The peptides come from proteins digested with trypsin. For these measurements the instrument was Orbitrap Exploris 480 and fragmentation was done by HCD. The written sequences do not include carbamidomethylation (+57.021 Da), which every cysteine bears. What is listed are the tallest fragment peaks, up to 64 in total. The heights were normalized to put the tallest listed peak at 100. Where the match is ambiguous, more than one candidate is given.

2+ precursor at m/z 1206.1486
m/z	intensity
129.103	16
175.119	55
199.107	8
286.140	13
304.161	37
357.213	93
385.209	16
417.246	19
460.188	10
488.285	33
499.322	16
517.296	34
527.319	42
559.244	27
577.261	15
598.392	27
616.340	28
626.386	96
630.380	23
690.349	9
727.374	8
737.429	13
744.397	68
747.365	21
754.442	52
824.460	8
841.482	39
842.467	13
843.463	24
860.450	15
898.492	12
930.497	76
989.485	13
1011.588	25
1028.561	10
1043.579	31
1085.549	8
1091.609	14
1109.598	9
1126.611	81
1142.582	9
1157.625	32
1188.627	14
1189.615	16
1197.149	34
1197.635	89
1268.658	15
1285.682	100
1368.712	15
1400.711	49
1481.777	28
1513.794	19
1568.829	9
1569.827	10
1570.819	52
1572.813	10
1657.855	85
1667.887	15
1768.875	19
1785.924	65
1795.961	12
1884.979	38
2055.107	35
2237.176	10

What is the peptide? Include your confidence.
KLDGLVQSGLDQNLSVQQAIER (confidence 99%)

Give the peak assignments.
175.119: y1, 286.140: int(LDG), 304.161: y2, 357.213: b3, 385.209: int(DGLV), 417.246: y3, 488.285: y4, 499.322: a5, 527.319: b5, 598.392: a6, 616.340: y5, 626.386: b6, 727.374: y6-NH3, 737.429: b7-NH3, 744.397: y6, 754.442: b7, 824.460: b8-NH3, 841.482: b8, 843.463: y7, 898.492: b9, 930.497: y8, 1011.588: b10, 1043.579: y9, 1085.549: y20++, 1109.598: b11-NH3, 1126.611: b11, 1157.625: y10, 1197.149: parent-H2O++, 1197.635: parent-NH3++, 1268.658: y11-NH3, 1285.682: y11, 1368.712: b13, 1400.711: y12, 1481.777: b14, 1513.794: y13, 1568.829: b15, 1569.827: b15 M+1, 1570.819: y14, 1657.855: y15, 1667.887: b16, 1768.875: y16-NH3, 1785.924: y16, 1795.961: b17, 1884.979: y17, 2055.107: y19, 2237.176: b21

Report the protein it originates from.
Exported nodulation like protein (nodT2, Q1MCG5, Rhizobium johnstonii), residues 59 to 80 (other genes whose proteins hold it: 1).